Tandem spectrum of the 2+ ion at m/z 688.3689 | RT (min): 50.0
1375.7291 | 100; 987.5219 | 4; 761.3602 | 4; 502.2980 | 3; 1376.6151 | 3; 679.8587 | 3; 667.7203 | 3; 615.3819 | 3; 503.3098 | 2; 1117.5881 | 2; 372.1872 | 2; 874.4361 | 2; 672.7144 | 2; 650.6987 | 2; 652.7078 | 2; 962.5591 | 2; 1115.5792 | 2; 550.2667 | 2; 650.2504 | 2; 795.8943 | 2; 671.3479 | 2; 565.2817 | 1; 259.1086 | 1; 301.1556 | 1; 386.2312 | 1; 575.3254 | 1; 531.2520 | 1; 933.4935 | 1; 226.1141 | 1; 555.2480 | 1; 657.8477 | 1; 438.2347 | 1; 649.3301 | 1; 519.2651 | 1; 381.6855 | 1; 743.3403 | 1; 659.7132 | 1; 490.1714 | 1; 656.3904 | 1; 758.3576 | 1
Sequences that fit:
1) LNDRFDILQNK | high
Modifications: none
Calculated monoisotopic mass: 1374.7256 Da
Mass error: -1.7 ppm
Bonds covered: 4 of 10
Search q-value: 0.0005
Neutral mass: 1374.723 Da
Order taken from the database: L1-D6, N10-K11
Peak identities:
ion	m/z
y3-NH3	372.1872
y4	502.2980
y5	615.3819
parent-NH3++	679.8587
b6-H2O	743.3403
b6	761.3602
b7	874.4361
b8	987.5219
b9	1115.5792
parent	1375.7291

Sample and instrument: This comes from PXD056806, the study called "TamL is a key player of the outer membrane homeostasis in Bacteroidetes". Biological source: Flavobacterium johnsoniae. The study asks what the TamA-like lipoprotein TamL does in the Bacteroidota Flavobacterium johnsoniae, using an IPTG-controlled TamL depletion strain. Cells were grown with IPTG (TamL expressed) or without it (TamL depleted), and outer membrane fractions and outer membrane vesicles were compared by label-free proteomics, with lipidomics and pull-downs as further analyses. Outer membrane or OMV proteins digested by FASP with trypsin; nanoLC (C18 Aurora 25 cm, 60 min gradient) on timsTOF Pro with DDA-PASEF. The sample: medium: CYE medium. The peptides result from digestion with trypsin. MS used: timsTOF Pro.